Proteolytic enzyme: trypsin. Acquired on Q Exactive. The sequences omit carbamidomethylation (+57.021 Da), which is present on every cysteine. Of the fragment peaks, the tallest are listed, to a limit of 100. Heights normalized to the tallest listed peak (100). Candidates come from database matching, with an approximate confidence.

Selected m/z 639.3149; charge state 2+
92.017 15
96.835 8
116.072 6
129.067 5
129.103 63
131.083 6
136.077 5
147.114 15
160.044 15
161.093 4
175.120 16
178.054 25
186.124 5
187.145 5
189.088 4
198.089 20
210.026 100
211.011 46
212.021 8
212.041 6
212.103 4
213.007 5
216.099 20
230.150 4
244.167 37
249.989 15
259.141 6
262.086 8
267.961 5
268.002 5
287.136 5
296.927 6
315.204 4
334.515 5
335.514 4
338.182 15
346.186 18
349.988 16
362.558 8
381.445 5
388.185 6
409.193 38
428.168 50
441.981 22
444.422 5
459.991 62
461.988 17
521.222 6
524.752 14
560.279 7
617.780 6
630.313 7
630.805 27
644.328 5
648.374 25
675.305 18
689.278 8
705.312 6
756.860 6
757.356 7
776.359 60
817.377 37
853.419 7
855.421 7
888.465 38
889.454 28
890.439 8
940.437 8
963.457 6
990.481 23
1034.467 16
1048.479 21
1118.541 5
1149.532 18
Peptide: ASGATITDVDGNR as its M+1 isotope
Confidence: strong
Other contenders: KTCPFSGANAPK - very weak
Another sequence also explains some of the peaks.
Modifications: none
Explained intensity: 20%
Bond coverage: 9 of 12
Ion assignments (first sequence):
m/z 776.359: y7
m/z 889.454: y8
m/z 990.481: y9
m/z 216.099: b3
m/z 198.089: b3-H2O
m/z 346.186: y3
m/z 675.305: y6
m/z 175.120: y1
m/z 560.279: y5
m/z 259.141: a4
m/z 388.185: b5
m/z 131.083: a2
m/z 287.136: b4
m/z 1118.541: y11